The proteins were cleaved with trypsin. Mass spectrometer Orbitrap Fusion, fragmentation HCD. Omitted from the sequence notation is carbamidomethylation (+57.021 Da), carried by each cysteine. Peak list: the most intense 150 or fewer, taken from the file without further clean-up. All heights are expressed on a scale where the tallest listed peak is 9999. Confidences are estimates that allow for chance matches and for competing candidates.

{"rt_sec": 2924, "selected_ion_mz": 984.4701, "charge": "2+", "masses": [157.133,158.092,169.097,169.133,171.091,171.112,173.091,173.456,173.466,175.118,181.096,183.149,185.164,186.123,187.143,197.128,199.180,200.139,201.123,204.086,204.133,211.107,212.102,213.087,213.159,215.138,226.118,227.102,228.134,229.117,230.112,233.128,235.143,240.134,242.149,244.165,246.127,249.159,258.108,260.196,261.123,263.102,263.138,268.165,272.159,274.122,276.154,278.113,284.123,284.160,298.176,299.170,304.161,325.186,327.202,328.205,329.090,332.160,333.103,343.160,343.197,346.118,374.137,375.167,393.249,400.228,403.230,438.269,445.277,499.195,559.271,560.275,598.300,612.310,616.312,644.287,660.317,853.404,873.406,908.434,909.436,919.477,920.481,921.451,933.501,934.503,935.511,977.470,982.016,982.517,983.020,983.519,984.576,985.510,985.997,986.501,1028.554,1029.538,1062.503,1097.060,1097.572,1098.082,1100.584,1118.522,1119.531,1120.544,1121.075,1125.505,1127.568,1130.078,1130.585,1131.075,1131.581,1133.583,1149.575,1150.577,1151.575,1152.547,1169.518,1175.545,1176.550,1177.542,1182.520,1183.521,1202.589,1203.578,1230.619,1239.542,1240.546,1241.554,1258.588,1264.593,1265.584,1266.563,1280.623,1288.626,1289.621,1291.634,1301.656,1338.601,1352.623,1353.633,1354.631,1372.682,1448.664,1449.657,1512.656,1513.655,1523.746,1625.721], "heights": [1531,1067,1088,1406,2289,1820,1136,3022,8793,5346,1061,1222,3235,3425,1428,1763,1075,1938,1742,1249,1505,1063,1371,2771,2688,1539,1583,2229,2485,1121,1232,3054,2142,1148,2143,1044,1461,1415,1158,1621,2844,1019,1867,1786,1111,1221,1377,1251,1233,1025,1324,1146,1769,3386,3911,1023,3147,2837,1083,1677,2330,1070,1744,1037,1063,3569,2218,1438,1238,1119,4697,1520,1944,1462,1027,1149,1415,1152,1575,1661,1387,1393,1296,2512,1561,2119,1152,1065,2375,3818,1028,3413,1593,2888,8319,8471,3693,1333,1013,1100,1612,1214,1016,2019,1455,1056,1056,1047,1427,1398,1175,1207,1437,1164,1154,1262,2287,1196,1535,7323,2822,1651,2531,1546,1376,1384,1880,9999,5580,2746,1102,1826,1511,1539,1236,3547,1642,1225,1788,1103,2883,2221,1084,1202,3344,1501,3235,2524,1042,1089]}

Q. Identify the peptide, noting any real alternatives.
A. GLATLCIGGGM(ox)GCSTIVER
Estimated probability: 99%

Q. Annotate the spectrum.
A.
y1-NH3	158.092
b2	171.112
y1	175.118
internal IGG	228.134
b3	242.149
y2	304.161
b4-H2O	325.186
b4	343.197
internal TLC	375.167
y3	403.230
b5-H2O	438.269
b6-H2O	598.300
b6	616.312
y8	921.451
y11-CH4SO	1118.522
y11-CH4SO+i	1119.531
y11-CH4SO+2i	1120.544
y10	1125.505
y12-CH4SO	1175.545
y12-CH4SO+i	1176.550
y11	1182.520
y11+i	1183.521
y12	1239.542
y12+i	1240.546
y12+2i	1241.554
y13-CH4SO	1288.626
y13-CH4SO+i	1289.621
y13	1352.623
y13+i	1353.633
y13+2i	1354.631
y14-CH4SO	1448.664
y14-CH4SO+i	1449.657
y14	1512.656
y14+i	1513.655

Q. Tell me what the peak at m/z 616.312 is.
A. That peak, m/z 616.312, is b6: the first 6 residues (GLATLC), charge 1+.

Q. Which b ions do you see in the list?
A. b2, b3, b4 and b6.